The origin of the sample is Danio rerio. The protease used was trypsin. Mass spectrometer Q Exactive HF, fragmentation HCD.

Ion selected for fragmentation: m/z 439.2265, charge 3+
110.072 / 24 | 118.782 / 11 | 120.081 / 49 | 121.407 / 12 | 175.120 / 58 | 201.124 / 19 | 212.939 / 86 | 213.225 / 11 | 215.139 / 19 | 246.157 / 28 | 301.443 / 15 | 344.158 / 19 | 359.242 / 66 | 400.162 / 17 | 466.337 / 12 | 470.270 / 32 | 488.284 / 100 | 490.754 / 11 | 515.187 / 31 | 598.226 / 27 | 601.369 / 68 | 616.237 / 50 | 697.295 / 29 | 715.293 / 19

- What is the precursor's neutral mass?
  With 1.00728 as the proton mass, (m/z − 1.00728) × 3 = 1314.658 Da.

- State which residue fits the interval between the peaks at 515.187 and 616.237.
  The gap comes to 101.050. The residue that fits is threonine (T), residue mass 101.048.

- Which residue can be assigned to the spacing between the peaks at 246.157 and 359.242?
  The gap amounts to 113.085; the matching residue is leucine or isoleucine (L/I) at residue mass 113.084.

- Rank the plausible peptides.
  DFHDTVLELAR [0.99]

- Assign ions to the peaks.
  - 175.120: y1
- 246.157: y2
- 359.242: y3
- 488.284: y4
- 601.369: y5
- 400.162: b3
- 515.187: b4
- 616.237: b5
- 470.270: y4-H2O
- 598.226: b5-H2O
- 697.295: b6-H2O
- 201.124: TV internal
- 110.072: immonium H
- 120.081: immonium F

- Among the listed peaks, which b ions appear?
  b3, b4 and b5.

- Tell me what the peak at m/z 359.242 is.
  m/z 359.242 = y3; the last 3 residues (LAR), charge 1+.

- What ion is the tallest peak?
  The peak at m/z 488.284 is y4: the last 4 residues (ELAR), charge 1+.